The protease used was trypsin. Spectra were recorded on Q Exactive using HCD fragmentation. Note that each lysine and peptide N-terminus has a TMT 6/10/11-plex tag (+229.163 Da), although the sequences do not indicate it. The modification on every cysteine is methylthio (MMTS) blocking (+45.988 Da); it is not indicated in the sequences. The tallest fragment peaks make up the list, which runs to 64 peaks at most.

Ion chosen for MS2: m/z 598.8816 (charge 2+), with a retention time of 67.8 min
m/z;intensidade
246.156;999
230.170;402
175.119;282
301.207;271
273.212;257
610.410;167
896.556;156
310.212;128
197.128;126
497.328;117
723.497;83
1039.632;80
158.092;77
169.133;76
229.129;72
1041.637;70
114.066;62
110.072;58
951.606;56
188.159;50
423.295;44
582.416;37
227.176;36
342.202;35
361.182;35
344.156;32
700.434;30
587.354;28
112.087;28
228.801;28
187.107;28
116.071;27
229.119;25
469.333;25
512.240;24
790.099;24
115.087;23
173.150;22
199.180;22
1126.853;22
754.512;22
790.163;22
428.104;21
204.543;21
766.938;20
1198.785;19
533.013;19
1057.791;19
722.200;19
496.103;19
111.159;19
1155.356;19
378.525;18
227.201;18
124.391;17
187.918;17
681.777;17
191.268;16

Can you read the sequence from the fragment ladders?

Precursor record: m/z 598.8816 | charge 2+ | neutral mass 1195.749 Da.

y series, C-terminal residue first, counted from water plus a proton (19.018):
y1 175.119: +156.101 = R
y2 246.156: +71.037 = A
y3 361.182: +115.026 = D
y5 587.354: +226.172 = possibly L/I + L/I
y6 700.434: +113.080 = L/I
y8 896.556: +196.122 = possibly P + V (order not shown)
The gap from the last y ion to the whole peptide (MH+) is 300.20, which corresponds to A with the terminal +229.16

b series, read from the N-terminus, beginning at a proton (1.007):
b1 301.207: +300.200 = A with the terminal +229.16
b3 497.328: +196.121 = possibly P + V (order not shown)
b4 610.410: +113.082 = L/I
b5 723.497: +113.087 = L/I
b7 951.606: +228.109 = possibly D + L/I, or E + V, or M + P (order not shown)
Delta (MH+ - H2O - last b): 227.14 = possibly A + R, or L/I + N, or Q + V (order not shown)

Between the cleavages of b 723.497 and y 361.182, by the precursor mass: 113.08 = L/I

Reading, N- to C-terminus: A[gap 196.121]LLLDAR (unresolved stretches are given as masses). L is written for L/I.

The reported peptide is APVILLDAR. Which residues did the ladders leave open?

Gap 196.121 -> PV (196.121)
Its calculated mass is 1195.749 Da, and the precursor gives 1195.749.

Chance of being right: 99%
Peaks accounted for:
Imm-R-NH3	112.087
y1-NH3	158.092
internal-PV-CO	169.133
y1	175.119
internal-PV	197.128
internal-IL-CO	199.180
internal-IL	227.176
internal-LD	229.119
y2-NH3	229.129
cleaved tag	230.170
y2	246.156
a1	273.212
b1	301.207
internal-PVI	310.212
internal-LLD	342.202
y3-NH3	344.156
y3	361.182
internal-PVIL	423.295
a3	469.333
b3	497.328
a4	582.416
y5	587.354
b4	610.410
y6	700.434
b5	723.497
y8	896.556
b7	951.606